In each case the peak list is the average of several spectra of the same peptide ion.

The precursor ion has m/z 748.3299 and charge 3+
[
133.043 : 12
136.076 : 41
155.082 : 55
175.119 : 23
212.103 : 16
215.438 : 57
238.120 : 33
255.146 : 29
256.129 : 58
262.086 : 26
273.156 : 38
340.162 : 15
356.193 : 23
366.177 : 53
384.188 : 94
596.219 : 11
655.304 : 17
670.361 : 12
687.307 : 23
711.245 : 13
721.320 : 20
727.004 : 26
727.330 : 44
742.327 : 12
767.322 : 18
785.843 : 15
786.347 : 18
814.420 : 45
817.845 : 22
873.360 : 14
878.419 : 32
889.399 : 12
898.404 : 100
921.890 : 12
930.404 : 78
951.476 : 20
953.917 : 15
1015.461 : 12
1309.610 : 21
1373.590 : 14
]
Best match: PGTQPQTC(cam)PTC(cam)HGSGQVQM(ox)R [90%]
Elemental formula: C88H143N31O32S3
Theoretical neutral mass: 2241.9678 Da
Residues whose order the peaks leave open: P1-G2, P5-Q6, P9-H12, G13-M19
Annotated peaks: 898.404 [y16-CH4SO²⁺], 384.188 [b4], 930.404 [y16²⁺], 256.129 [b3], 155.082 [b2], 366.177 [b4-H2O], 814.420 [y8-CH4SO], 727.330 [precursor-CH4SO³⁺+i], 238.120 [b3-H2O], 878.419 [y8], 262.086 [int TC(cam)], 727.004 [precursor-CH4SO³⁺], 175.119 [y1], 356.193 [a4], 687.307 [y12²⁺], 817.845 [y14²⁺], 1309.610 [y12-CH4SO], 951.476 [y9-CH4SO], 786.347 [y14-CH4SO²⁺+i], 767.322 [y13²⁺], 655.304 [y12-CH4SO²⁺], 785.843 [y14-CH4SO²⁺], 873.360 [y15-NH3²⁺], 742.327 [precursor-H2O³⁺], 133.043 [Imm-C(cam)], 921.890 [y16-NH3²⁺], 670.361 [y6-CH4SO]

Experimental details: The sample analysed here came from Escherichia coli. The fragmentation method was HCD.